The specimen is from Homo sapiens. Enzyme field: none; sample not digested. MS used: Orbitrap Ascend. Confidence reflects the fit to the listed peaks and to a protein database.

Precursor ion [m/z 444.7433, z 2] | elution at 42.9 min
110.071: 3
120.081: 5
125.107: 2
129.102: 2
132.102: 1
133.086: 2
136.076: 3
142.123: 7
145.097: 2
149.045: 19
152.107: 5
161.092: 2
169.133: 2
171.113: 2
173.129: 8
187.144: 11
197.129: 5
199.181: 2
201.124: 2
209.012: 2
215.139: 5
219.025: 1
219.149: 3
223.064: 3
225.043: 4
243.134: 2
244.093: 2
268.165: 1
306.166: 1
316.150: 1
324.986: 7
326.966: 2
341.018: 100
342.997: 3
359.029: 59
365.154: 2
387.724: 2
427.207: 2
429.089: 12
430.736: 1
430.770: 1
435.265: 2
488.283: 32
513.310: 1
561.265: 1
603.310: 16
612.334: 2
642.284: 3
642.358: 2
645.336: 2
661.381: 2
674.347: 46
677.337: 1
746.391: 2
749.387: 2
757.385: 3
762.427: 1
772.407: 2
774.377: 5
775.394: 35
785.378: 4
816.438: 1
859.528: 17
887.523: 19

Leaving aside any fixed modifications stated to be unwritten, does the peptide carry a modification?
Negative.

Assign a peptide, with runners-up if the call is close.
LTADAREL, secure, 99%

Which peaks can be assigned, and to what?
132.102  y1
187.144  a2
197.129  b2-H2O
215.139  b2
243.134  y2-H2O
268.165  b3-H2O
488.283  y4
603.310  y5
674.347  y6
757.385  b7
775.394  y7

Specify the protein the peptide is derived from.
LIM and senescent cell antigen-like-containing domain protein 1 (LIMS1, P48059), residues 168 to 175.

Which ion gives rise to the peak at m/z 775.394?
What appears at m/z 775.394 is y7, namely the last 7 residues (TADAREL), charge 1+.

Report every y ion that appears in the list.
y1, y4, y5, y6 and y7.

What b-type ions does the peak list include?
b2 and b7.